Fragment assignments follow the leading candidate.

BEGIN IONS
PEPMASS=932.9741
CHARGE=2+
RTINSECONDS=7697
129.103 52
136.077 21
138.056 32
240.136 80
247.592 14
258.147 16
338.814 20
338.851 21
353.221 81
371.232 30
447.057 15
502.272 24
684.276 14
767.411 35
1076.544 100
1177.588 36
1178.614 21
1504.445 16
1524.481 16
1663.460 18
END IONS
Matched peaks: y7 at 767.411; y10 at 1076.544; y11 at 1177.588; b2 at 258.147; b3 at 371.232; b4 at 502.272; b2-H2O at 240.136; b3-H2O at 353.221; a1 at 129.103; Y immonium at 136.077
Best candidate: [Carbamidomethyl]-VTIMWTPPDSVVSGYR (0.40) or something unlisted (0.60)

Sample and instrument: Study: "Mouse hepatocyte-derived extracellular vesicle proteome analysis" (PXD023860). The origin of the sample is Mus musculus. For digestion, trypsin was used. MS instrument: Q Exactive.